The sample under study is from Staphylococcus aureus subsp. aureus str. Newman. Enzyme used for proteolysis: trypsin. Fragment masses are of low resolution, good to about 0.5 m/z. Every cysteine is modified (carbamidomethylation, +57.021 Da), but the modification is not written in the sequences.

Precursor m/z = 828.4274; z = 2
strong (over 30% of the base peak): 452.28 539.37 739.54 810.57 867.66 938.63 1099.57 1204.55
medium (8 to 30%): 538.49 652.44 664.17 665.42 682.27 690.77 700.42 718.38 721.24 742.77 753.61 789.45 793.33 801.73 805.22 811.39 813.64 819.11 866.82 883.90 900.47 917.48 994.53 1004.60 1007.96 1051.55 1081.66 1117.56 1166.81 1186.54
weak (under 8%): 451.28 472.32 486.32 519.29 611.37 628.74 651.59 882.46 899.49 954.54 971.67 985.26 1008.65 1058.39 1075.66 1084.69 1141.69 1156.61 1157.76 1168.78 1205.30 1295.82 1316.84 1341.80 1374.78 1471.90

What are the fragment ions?
452.28 y4, 539.37 y5 +S, 652.44 y6 +I, 739.54 y7 +S, 867.66 y8 +Q, 938.63 y9 +A, 1051.55 y10 +I, 1166.81 y11 +D, 1295.82 y12 +E, 718.38 b7, 789.45 b8 +A, 917.48 b9 +Q, 1004.60 b10 +S, 1117.56 b11 +I, 1204.55 b12 +S, 1471.90 b15 +PGL, 472.32 b5-H2O, 700.42 b7-H2O, 899.49 b9-H2O, 900.47 b9-NH3, 1099.57 b11-H2O, 1186.54 b12-H2O, 1341.80 b14-NH3

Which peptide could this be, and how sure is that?
GTTTEDIAQSISPGLR(+10)
Match probability: 0.99

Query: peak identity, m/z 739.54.
The signal at m/z 739.54 is annotated y7: the last 7 residues (SISPGLR), charge 1+.